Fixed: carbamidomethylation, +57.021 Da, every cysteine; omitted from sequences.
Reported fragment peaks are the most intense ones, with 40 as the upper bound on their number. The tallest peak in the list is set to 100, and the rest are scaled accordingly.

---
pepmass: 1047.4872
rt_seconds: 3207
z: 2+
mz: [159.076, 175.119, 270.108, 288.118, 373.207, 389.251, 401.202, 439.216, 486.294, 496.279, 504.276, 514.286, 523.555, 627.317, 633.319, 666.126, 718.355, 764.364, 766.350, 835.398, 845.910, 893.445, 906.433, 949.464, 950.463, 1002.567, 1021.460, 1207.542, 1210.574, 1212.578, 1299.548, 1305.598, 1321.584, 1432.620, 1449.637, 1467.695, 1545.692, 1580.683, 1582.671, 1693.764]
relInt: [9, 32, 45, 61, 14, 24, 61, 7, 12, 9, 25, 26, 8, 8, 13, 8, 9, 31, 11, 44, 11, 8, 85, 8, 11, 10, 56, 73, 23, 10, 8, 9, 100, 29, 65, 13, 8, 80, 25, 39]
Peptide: ASEILMQNWDAAMEDLTR
Match probability: 99%
Theoretical neutral mass: 2092.9558 Da | Share of listed intensity explained: 83% | Bonds covered: 15 of 17 | Source protein: Eukaryotic translation initiation factor 3 subunit E (EIF3E, P60228) | Location: 174-191 | Taxon: Homo sapiens | Order not fixed by the main ion series: A1-S2, L16-T17
Peaks accounted for:
1321.58  y11
906.43  y8
1580.68  y13
1207.54  y10
1449.64  y12
288.12  b3
401.20  b4
1021.46  y9
270.11  b3-H2O
835.40  y7
1693.76  y14
175.12  y1
764.36  y6
1432.62  y12-NH3
514.29  b5
504.28  y4
389.25  y3
373.21  a4
633.32  y5
486.29  a5
496.28  b5-H2O
159.08  b2
627.32  b6-H2O

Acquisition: The sample originates from Homo sapiens. Conditions of this sample: run type: fraction series; strain: Hep3B; material: cells; health: hepatocellular carcinoma; method: Q Exactive, data-dependent LC-MS/MS; fraction: fraction 9. Fragmentation: HCD.